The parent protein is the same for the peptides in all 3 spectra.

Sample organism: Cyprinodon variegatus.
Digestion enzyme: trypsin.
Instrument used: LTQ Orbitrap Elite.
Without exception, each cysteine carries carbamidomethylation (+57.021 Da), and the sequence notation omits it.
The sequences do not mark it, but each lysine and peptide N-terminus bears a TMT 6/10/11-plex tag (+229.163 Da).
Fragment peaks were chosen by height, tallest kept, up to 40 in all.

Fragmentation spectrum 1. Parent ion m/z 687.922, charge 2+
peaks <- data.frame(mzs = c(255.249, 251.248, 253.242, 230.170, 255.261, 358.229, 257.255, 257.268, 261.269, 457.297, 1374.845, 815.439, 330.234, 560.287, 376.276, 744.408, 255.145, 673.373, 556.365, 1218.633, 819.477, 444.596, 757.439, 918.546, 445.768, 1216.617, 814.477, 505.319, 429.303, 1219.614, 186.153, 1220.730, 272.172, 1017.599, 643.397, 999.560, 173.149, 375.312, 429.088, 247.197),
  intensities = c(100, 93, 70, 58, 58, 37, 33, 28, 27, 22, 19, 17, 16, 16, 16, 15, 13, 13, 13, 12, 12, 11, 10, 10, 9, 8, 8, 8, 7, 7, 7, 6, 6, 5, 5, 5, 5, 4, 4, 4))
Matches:
1. QVVSNLEK, probability 0.99
Annotation: [(230.170, "tag ion"), (358.229, "b1"), (457.297, "b2"), (330.234, "a1"), (376.276, "y1"), (556.365, "b3"), (819.477, "y5"), (757.439, "b5"), (918.546, "y6"), (505.319, "y2"), (429.303, "a2"), (643.397, "b4"), (999.560, "b7")]
Likely co-fragmented peptide: GASDLAAVTSPR/2 at m/z 687.38, with y2 272.172, b4 560.287, b5 673.373, b6 744.408, y8 814.477

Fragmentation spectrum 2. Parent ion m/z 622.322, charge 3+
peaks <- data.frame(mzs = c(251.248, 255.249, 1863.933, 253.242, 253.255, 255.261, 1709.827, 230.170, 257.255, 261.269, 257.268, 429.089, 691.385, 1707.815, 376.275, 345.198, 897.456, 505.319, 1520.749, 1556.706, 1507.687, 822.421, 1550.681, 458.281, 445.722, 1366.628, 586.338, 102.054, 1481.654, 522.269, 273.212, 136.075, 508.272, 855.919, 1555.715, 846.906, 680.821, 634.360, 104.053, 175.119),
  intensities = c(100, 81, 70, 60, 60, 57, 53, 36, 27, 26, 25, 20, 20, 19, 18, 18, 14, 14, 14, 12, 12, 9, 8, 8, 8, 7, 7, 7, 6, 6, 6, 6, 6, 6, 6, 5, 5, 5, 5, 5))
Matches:
1. DLQGRDEMGEEK, probability 0.99
Annotation: [(230.170, "tag ion"), (691.385, "y4"), (376.275, "y1"), (345.198, "b1"), (897.456, "b6-NH3"), (505.319, "y2"), (1520.749, "y11"), (822.421, "y5"), (458.281, "b2"), (586.338, "b3"), (102.054, "imm. E"), (522.269, "b7²⁺"), (680.821, "b10²⁺"), (634.360, "y3"), (104.053, "imm. M")]

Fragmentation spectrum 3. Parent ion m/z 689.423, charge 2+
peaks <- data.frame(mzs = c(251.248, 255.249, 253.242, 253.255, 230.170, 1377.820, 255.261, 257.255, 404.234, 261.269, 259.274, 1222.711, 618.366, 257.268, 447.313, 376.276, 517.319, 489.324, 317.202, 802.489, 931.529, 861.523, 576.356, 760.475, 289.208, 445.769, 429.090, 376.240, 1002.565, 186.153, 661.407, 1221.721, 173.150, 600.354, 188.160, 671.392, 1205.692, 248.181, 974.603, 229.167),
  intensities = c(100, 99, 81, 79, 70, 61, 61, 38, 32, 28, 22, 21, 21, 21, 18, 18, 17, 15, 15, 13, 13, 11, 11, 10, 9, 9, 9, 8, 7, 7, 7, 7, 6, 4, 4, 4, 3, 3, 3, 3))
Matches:
1. SSITALEAK, probability 0.99
Annotation: [(230.170, "tag ion"), (404.234, "b2"), (618.366, "b4"), (447.313, "y2"), (376.276, "y1"), (517.319, "b3"), (489.324, "a3"), (317.202, "b1"), (802.489, "b6"), (931.529, "b7"), (861.523, "y6"), (576.356, "y3"), (760.475, "y5"), (289.208, "a1"), (376.240, "a2"), (1002.565, "b8"), (600.354, "b4-H2O"), (671.392, "b5-H2O"), (974.603, "y7")]

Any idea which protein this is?
Myosin, heavy chain 11a, smooth muscle (A0A3Q2CT38).